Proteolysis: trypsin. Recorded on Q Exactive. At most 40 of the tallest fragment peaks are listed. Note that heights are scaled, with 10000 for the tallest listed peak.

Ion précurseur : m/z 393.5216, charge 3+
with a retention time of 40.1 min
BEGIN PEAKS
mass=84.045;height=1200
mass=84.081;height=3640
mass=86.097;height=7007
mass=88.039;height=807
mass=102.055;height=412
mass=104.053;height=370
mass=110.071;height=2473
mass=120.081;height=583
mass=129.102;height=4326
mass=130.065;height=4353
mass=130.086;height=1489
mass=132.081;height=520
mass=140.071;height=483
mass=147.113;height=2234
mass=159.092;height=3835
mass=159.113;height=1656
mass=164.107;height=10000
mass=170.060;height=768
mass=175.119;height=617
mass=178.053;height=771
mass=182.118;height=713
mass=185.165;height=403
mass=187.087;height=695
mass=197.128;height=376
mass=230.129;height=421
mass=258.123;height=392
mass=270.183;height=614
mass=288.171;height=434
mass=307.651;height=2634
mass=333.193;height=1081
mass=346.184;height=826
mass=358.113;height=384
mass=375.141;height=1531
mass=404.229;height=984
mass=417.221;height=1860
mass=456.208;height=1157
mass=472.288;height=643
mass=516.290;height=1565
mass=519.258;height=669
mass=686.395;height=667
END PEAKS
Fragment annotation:
imm(E-H2O): 84.045
imm(K-NH3): 84.081
imm(D): 88.039
a1: 102.055
y1-H2O: 129.102
y1-NH3: 130.086
y1: 147.113
imm(W): 159.092
y2: 333.193
y3: 404.229
b4-H2O: 456.208
y4: 519.258
Suggested sequence: ETKDWDAWK, probability 99%
Calculated monoisotopic mass: 1177.5404 Da
Error: +2.2 ppm
Share of listed intensity explained: 33%
Backbone bonds with an ion: 4 of 8
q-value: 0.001
Observed mass: 1177.543 Da
Residues the ladder does not order: E1-W5